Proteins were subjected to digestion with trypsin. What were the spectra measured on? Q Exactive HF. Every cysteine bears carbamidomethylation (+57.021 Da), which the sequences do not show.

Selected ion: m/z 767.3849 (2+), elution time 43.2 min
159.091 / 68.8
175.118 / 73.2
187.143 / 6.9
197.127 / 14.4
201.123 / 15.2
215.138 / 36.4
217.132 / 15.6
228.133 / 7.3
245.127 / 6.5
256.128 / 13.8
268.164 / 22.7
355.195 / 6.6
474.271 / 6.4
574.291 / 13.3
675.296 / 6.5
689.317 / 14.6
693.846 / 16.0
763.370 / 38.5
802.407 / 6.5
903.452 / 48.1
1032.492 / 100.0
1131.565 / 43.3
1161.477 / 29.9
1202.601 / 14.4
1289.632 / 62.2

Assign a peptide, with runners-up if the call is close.
FPSAVETLDEQAAR
Confidence in the match: near certain, 99%
Lower-ranked matches: none

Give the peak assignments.
175.118 y1, 187.143 int(TL-CO), 197.127 int(TL-H2O), 215.138 int(TL), 217.132 a2, 245.127 b2, 256.128 int(PSA), 355.195 int(PSAV), 574.291 y5, 689.317 y6, 693.846 y13++, 802.407 y7, 903.452 y8, 1032.492 y9, 1131.565 y10, 1202.601 y11, 1289.632 y12

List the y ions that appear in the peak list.
y1, y5, y6, y7, y8, y9, y10, y11, y12 and y13.

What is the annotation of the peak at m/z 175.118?
That peak, m/z 175.118, is y1: the last residue (R), charge 1+.